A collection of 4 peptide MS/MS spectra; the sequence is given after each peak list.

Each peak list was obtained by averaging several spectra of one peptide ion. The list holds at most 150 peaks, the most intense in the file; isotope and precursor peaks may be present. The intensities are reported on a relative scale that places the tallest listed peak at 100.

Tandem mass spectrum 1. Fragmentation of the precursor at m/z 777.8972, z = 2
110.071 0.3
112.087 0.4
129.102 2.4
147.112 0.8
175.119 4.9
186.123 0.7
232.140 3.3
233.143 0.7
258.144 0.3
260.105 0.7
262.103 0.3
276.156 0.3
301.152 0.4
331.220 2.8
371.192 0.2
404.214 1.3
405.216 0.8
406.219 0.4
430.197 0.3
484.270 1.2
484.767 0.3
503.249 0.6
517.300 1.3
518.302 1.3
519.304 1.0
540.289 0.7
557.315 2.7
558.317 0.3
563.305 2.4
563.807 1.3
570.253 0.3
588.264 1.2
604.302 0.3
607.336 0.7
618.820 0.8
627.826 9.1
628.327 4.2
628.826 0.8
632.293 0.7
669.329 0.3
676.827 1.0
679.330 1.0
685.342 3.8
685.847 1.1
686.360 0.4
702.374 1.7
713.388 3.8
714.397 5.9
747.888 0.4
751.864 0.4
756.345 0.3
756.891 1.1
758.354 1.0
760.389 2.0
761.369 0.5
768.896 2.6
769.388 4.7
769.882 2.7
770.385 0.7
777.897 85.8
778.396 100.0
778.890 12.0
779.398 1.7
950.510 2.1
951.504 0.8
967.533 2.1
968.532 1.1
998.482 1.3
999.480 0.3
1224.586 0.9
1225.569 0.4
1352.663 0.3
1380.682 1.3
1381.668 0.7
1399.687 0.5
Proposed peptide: GKDESAPALEPERR
Chance of being right: 99%
Also possible: none close
Peak identities: 175.12 -> y1, 331.22 -> y2, 557.32 -> y4, 686.36 -> y5, 967.53 -> y8, 484.27 -> y8++, 563.31 -> y10++, 627.83 -> y11++, 186.12 -> b2, 301.15 -> b3, 430.20 -> b4, 588.26 -> b6, 756.35 -> b8, 998.48 -> b10, 1224.59 -> b12, 1380.68 -> b13, 540.29 -> y4-NH3, 669.33 -> y5-NH3, 950.51 -> y8-NH3, 618.82 -> y11-H2O++, 1352.66 -> y12-NH3, 676.83 -> y12-NH3++, 570.25 -> b6-H2O, 768.90 -> parent-H2O++, 769.39 -> parent-NH3++, 777.90 -> parent++, 112.09 -> imm. R-NH3, 484.77 -> y8++ 13C, 558.32 -> y4 13C, 563.81 -> y10++ 13C, 628.33 -> y11++ 13C, 628.83 -> y11++ 13C2, 769.88 -> parent-NH3++ 13C, 770.39 -> parent-NH3++ 13C2, 778.40 -> parent++ 13C, 778.89 -> parent++ 13C2, 779.40 -> parent++ 13C3, 951.50 -> y8-NH3 13C, 968.53 -> y8 13C, 999.48 -> b10 13C, 1225.57 -> b12 13C, 1381.67 -> b13 13C

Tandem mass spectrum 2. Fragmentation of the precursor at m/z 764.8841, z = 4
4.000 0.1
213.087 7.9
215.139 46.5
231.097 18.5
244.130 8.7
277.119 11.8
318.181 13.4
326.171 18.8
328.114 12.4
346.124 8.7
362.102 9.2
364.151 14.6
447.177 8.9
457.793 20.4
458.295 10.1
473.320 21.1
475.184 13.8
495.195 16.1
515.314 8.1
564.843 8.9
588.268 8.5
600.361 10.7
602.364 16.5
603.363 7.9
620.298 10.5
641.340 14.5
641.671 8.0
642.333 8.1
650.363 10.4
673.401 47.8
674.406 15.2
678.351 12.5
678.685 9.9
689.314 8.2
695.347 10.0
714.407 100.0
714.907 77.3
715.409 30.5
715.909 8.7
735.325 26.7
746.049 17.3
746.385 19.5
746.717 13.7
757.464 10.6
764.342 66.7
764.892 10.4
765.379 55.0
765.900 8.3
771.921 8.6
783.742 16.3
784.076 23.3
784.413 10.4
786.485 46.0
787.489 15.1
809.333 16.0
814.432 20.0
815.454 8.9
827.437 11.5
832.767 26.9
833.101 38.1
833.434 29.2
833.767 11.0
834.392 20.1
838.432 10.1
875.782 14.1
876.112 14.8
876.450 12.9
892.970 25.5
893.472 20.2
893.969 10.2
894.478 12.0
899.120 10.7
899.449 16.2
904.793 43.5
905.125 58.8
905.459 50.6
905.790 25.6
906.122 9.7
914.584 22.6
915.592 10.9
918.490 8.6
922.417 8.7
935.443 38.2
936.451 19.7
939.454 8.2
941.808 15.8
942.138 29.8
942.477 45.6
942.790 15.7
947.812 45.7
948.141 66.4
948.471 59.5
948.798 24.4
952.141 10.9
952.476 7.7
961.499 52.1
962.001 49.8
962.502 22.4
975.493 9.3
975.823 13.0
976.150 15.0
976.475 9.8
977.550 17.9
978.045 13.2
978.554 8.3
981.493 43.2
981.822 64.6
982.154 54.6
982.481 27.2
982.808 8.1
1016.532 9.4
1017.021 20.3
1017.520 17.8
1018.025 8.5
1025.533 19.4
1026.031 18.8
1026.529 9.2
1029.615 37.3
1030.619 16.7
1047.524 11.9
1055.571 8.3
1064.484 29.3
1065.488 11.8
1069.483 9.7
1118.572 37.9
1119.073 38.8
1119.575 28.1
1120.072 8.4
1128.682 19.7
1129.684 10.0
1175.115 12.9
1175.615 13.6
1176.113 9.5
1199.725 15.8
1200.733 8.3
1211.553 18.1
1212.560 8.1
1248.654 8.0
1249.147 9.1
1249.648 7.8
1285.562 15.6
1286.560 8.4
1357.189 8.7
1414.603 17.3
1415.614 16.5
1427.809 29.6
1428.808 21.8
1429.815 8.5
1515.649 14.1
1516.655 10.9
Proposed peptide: ITESEFLWQ(+0.98)HNQDPMAVDKLAEGIRK
Chance of being right: 95%
Also possible: none close
Peak identities: 473.32 -> y4, 602.36 -> y5, 673.40 -> y6, 786.49 -> y7, 914.58 -> y8, 457.79 -> y8++, 1029.62 -> y9, 515.31 -> y9++, 1128.68 -> y10, 564.84 -> y10++, 1199.73 -> y11, 600.36 -> y11++, 1427.81 -> y13, 714.41 -> y13++, 771.92 -> y14++, 892.97 -> y16++, 961.50 -> y17++, 641.34 -> y17+++, 1357.19 -> y23++, 215.14 -> b2, 827.44 -> y15-NH3++, 1017.02 -> y18-H2O++, 326.17 -> b3-H2O, 689.31 -> b6-H2O, 764.89 -> parent++++, 213.09 -> internal DP, 231.10 -> internal TE, 244.13 -> internal DK, 277.12 -> internal EF, 328.11 -> internal ESE-H2O, 346.12 -> internal ESE, 364.15 -> internal SEF, 447.18 -> internal TESE, 495.20 -> internal HNQD, 642.33 -> internal PMAVDK, 458.30 -> y8++ 13C, 603.36 -> y5 13C, 641.67 -> y17+++ 13C, 674.41 -> y6 13C, 714.91 -> y13++ 13C, 715.41 -> y13++ 13C2, 715.91 -> y13++ 13C3, 787.49 -> y7 13C, 893.47 -> y16++ 13C, 893.97 -> y16++ 13C2, 894.48 -> y16++ 13C3, 915.59 -> y8 13C, 962.00 -> y17++ 13C, 962.50 -> y17++ 13C2, 1017.52 -> y18-H2O++ 13C, 1018.03 -> y18-H2O++ 13C2, 1030.62 -> y9 13C, 1129.68 -> y10 13C, 1200.73 -> y11 13C, 1428.81 -> y13 13C, 1429.82 -> y13 13C2

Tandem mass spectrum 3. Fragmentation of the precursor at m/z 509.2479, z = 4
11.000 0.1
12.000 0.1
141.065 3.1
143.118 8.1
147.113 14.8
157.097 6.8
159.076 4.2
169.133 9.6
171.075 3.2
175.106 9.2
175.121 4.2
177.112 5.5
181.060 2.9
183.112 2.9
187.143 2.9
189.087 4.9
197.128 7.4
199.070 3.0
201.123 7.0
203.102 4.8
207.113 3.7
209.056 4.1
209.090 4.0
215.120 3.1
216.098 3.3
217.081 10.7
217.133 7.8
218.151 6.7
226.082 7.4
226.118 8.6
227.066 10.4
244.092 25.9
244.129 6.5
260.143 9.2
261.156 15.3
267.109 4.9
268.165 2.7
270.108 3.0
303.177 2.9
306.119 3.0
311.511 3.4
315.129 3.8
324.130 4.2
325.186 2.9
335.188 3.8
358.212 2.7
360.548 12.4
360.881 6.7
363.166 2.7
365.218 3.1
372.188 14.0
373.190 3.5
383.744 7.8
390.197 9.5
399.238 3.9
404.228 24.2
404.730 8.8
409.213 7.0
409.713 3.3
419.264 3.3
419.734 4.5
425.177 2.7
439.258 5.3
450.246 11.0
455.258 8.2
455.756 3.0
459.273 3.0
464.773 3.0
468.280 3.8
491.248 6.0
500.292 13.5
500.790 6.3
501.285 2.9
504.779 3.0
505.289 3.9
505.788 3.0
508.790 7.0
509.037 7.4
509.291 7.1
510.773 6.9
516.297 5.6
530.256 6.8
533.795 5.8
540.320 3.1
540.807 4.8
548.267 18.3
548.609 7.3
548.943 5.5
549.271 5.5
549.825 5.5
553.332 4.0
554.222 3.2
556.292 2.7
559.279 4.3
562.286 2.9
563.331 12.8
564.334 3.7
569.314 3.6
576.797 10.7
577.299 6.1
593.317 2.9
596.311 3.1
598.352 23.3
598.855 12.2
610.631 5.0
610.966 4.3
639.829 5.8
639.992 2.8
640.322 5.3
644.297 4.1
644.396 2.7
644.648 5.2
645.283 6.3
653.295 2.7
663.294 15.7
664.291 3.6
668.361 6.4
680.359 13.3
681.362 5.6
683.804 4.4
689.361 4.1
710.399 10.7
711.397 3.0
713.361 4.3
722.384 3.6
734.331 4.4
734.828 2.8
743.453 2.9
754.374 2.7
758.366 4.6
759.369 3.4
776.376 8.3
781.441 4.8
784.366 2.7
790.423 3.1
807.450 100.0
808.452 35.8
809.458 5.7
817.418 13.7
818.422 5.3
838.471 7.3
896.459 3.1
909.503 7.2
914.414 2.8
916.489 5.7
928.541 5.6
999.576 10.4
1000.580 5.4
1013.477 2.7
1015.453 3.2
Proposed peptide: DQAGIDK(+58.01)IMIDLDGTENK
Chance of being right: 99%
Also possible: none close
Peak identities: 147.11 -> y1, 261.16 -> y2, 390.20 -> y3, 491.25 -> y4, 548.27 -> y5, 663.29 -> y6, 776.38 -> y7, 640.32 -> y17+++, 244.09 -> b2, 315.13 -> b3, 244.13 -> y2-NH3, 372.19 -> y3-H2O, 530.26 -> y5-H2O, 645.28 -> y6-H2O, 758.37 -> y7-H2O, 226.08 -> b2-H2O, 227.07 -> b2-NH3, 216.10 -> a2, 358.21 -> internal IMI, 373.19 -> y3-H2O 13C, 549.27 -> y5 13C, 664.29 -> y6 13C, 759.37 -> y7-H2O 13C

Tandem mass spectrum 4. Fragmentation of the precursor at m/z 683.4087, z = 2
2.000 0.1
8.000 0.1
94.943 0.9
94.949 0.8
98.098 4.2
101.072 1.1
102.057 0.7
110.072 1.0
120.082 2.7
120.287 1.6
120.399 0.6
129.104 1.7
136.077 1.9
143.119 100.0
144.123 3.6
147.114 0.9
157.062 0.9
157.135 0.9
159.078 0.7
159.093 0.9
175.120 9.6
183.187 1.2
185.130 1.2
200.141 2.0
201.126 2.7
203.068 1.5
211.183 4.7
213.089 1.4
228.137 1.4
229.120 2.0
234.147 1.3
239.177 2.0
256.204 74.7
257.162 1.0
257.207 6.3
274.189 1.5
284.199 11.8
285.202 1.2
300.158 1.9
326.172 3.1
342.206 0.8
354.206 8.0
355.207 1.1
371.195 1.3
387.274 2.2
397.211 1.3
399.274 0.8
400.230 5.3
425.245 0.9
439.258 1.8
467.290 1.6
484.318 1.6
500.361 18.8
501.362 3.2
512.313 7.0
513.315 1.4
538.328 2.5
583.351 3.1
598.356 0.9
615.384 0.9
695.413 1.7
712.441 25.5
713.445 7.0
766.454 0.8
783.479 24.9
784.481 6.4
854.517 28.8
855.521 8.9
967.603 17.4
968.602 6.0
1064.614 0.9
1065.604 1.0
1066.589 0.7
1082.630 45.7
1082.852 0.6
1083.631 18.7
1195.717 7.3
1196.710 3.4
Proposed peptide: (+57.02)-LLDLAAPDIIVR
Chance of being right: 99%
Also possible: none close
Peak identities: 175.12 -> y1, 274.19 -> y2, 387.27 -> y3, 500.36 -> y4, 615.38 -> y5, 712.44 -> y6, 783.48 -> y7, 854.52 -> y8, 967.60 -> y9, 1082.63 -> y10, 1195.72 -> y11, 598.36 -> y11++, 284.20 -> b2, 512.31 -> b4, 583.35 -> b5, 257.16 -> y2-NH3, 695.41 -> y6-NH3, 766.45 -> y7-NH3, 1064.61 -> y10-H2O, 1065.60 -> y10-NH3, 143.12 -> a1, 256.20 -> a2, 484.32 -> a4, 157.14 -> internal LA-CO, 185.13 -> internal LA, 201.13 -> internal LD-CO, 213.09 -> internal PD, 229.12 -> internal LD, 300.16 -> internal DLA, 326.17 -> internal PDI, 342.21 -> internal LDL, 371.20 -> internal DLAA, 397.21 -> internal APDI, 439.26 -> internal PDII, 538.33 -> internal PDIIV, 144.12 -> a1 13C, 257.21 -> a2 13C, 285.20 -> b2 13C, 501.36 -> y4 13C, 513.32 -> b4 13C, 713.45 -> y6 13C, 784.48 -> y7 13C, 855.52 -> y8 13C, 968.60 -> y9 13C, 1066.59 -> y10-NH3 13C, 1083.63 -> y10 13C, 1196.71 -> y11 13C

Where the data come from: Organism: Escherichia coli. For these spectra the fragmentation method was HCD.